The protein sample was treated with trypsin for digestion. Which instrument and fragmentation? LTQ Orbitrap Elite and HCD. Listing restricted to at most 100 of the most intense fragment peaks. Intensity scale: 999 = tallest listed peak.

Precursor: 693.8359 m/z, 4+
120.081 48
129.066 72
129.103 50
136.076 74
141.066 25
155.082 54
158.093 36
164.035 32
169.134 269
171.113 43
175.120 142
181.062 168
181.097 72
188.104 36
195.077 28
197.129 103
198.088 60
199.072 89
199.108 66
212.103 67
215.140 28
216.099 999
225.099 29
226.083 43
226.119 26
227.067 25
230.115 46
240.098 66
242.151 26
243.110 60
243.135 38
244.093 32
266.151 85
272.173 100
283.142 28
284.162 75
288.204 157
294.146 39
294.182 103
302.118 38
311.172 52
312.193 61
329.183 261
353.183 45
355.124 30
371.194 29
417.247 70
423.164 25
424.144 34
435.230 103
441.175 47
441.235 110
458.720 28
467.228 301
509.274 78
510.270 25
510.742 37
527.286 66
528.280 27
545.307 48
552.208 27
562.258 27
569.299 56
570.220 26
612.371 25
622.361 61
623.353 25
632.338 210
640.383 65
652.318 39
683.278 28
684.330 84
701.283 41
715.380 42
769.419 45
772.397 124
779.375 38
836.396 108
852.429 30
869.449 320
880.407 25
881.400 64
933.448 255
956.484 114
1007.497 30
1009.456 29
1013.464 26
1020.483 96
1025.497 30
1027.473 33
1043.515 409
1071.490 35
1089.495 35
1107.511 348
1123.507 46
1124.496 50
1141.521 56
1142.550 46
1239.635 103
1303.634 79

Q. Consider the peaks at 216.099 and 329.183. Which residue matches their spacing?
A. The gap amounts to 113.084; the matching residue is leucine or isoleucine (L/I) at residue mass 113.084.

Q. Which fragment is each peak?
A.
175.120 → y1 +R
288.204 → y2 +L
417.247 → y3 +E
545.307 → y4 +Q
632.338 → y5 +S
779.375 → y6 +M(ox)
836.396 → y7 +G
933.448 → y8 +P
467.228 → y8^2
1020.483 → y9 +S
510.742 → y9^2
1107.511 → y10 +S
1303.634 → y12 +PV
652.318 → y12^2
216.099 → b2 +SQ
329.183 → b3 +L
527.286 → b5 +PT
769.419 → b7 +LE
158.093 → y1-NH3
528.280 → y4-NH3
715.380 → y6-CH4SO
772.397 → y7-CH4SO
869.449 → y8-CH4SO
435.230 → y8-CH4SO^2
458.720 → y8-NH3^2
956.484 → y9-CH4SO
1043.515 → y10-CH4SO
1089.495 → y10-H2O
1239.635 → y12-CH4SO
198.088 → b2-H2O
199.072 → b2-NH3
311.172 → b3-H2O
509.274 → b5-H2O
622.361 → b6-H2O
188.104 → a2
155.082 → PG internal
169.134 → PV-CO internal
171.113 → PT-CO internal
181.097 → PT-H2O internal
197.129 → PV internal
199.108 → PT internal
212.103 → NP internal
215.140 → TL internal
230.115 → TQ internal
242.151 → QL internal
243.110 → QN internal
243.135 → LE internal
244.093 → QD internal
266.151 → PVS-H2O internal
284.162 → PVS internal
294.182 → LPT-H2O internal
302.118 → PGM(ox) internal
312.193 → LPT internal
353.183 → LEQ-H2O internal
371.194 → LEQ internal
441.235 → PTLE internal
569.299 → PTLEQ internal

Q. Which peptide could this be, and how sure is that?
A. SQLPTLEQDGGTQNPVSSPGM(ox)SQELR
Confidence: firm